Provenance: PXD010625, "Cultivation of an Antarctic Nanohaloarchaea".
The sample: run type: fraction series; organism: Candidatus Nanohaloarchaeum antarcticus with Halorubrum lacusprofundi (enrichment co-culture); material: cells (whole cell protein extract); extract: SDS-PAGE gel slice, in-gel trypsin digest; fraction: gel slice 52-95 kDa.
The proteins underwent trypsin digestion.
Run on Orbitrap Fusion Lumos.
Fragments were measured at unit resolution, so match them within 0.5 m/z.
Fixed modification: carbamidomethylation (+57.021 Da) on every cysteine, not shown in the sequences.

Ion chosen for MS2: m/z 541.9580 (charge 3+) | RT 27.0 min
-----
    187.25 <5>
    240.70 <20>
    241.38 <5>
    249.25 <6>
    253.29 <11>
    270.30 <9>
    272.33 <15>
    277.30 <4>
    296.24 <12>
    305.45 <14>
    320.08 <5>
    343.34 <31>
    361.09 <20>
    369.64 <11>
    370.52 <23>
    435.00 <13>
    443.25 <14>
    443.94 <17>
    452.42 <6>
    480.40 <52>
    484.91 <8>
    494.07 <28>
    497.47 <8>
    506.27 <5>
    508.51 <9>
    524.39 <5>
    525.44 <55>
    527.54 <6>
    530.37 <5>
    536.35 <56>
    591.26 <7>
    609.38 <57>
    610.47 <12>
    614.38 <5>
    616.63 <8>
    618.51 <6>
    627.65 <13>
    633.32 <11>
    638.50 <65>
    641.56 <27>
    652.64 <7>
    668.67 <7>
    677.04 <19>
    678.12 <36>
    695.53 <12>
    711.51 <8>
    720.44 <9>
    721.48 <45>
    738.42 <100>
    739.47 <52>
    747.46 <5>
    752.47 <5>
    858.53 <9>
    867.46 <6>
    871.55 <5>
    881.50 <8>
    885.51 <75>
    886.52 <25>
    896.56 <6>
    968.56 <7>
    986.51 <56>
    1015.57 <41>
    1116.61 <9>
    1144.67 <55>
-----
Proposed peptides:
1. IRPSAITFEEHAPR: 0.99
PTMs: none; Bonds covered: 9 of 13; Neutral mass: 1622.852 Da; Residues whose order the peaks leave open: I1-R2, P3-A5, P13-R14
What each peak is:
mz,ion
240.70,y4++
253.29,b2-NH3+
270.30,b2+
272.33,y2+
305.45,y5++
343.34,y3+
370.52,b7++
435.00,b8-H2O++ or y7-NH3++
443.25,y7++
443.94,b8++
480.40,y4+
484.91,y8-H2O++
494.07,y8++
497.47,a5+
508.51,b9++
525.44,b5+
536.35,precursor-H2O+++
591.26,y5-H2O+
609.38,y5+
610.47,y5+ iso1
638.50,b6+
641.56,b11++
677.04,b12++
678.12,y12++
720.44,y6-H2O+
721.48,b7-H2O+ or y6-NH3+
738.42,y6+
867.46,y7-H2O+
885.51,y7+
968.56,y8-H2O+
986.51,y8+
1015.57,b9+
1144.67,b10+